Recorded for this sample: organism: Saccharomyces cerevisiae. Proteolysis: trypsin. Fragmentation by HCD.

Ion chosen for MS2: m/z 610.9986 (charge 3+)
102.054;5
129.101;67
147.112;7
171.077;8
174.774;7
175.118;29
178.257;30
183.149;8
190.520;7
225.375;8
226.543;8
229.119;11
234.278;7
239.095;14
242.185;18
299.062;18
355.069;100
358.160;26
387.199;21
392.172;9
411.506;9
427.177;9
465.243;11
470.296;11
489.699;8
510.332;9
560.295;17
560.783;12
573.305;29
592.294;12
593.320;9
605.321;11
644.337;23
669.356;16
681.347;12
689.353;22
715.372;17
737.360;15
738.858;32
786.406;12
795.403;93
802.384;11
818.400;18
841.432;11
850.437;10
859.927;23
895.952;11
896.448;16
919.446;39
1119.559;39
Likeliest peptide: LKLDEISLTEEEKQR [99%]
Modified residues: none | Calculated monoisotopic mass: 1829.9735 Da | Error: +0.3 ppm | Bond coverage: 9 of 14 | Observed mass: 1829.974 Da
Peaks accounted for:
102.054;5 imm. E
129.101;67 ?
147.112;7 ?
171.077;8 ?
174.774;7 ?
175.118;29 y1
178.257;30 ?
183.149;8 ?
190.520;7 ?
225.375;8 ?
226.543;8 ?
229.119;11 ?
234.278;7 ?
239.095;14 ?
242.185;18 b2
299.062;18 ?
355.069;100 ?
358.160;26 LDE internal
387.199;21 ?
392.172;9 ?
411.506;9 ?
427.177;9 ?
465.243;11 ?
470.296;11 b4
489.699;8 ?
510.332;9 ?
560.295;17 ?
560.783;12 ?
573.305;29 y14^3
592.294;12 ?
593.320;9 ?
605.321;11 parent-NH3^3
644.337;23 ?
669.356;16 ?
681.347;12 y11^2
689.353;22 y5
715.372;17 ?
737.360;15 ?
738.858;32 y12^2
786.406;12 y13-H2O^2
795.403;93 y13^2
802.384;11 ?
818.400;18 y6
841.432;11 ?
850.437;10 y14-H2O^2
859.927;23 ?
895.952;11 ?
896.448;16 ?
919.446;39 y7
1119.559;39 y9